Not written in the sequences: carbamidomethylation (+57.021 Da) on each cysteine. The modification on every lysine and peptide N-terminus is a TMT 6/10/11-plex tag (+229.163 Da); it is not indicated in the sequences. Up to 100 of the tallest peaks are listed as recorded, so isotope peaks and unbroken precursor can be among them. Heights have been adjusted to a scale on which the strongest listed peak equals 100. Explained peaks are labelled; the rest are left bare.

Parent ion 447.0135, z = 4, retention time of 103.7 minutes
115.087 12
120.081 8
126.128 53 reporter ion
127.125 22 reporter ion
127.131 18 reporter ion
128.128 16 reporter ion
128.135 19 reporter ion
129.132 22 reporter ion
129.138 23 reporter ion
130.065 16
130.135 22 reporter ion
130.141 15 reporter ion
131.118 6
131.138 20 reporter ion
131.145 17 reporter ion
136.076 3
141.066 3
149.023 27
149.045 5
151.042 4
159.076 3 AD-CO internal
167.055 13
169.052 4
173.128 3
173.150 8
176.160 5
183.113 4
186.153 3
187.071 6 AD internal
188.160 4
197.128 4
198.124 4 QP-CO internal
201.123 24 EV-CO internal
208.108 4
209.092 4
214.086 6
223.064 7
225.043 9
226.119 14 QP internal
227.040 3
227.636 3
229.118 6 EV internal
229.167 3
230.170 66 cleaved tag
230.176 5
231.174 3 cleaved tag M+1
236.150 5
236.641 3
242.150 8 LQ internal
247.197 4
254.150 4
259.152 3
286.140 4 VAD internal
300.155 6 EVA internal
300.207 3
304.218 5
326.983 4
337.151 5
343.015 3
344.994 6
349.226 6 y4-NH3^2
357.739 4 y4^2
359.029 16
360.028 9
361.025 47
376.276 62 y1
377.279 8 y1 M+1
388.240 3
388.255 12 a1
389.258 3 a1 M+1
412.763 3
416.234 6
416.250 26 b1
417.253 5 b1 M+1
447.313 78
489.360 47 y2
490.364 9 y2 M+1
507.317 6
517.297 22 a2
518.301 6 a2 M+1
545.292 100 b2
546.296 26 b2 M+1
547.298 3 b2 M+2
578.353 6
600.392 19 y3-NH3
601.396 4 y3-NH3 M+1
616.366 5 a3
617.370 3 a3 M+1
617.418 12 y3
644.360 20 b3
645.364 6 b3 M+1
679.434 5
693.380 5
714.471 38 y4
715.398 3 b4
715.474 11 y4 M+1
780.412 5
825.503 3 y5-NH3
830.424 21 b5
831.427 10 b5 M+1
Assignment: WEVADLQPQLK
Confidence: confident, 99%
Runners-up: n/a
Modified residues: only the fixed ones
Elemental formula: C77[13C]8H135N17[15N]2O22
Calculated monoisotopic mass: 1784.0238 Da
Error: +0.6 ppm
Share of listed intensity explained: 69%
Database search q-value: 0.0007
Source protein: Cytochrome b-c1 complex subunit 2, mitochondrial (UQCRC2, P22695)
Taxon: Homo sapiens
Neutral mass: 1784.025 Da
Order not shown by the fragments: L6-Q7

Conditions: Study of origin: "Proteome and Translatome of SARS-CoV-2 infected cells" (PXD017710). The sample was taken from Homo sapiens. Experimental condition: run type: fraction series; material: cells; fraction: 5. The sample was digested using trypsin. Fragment spectra were generated by HCD and measured on Q Exactive HF.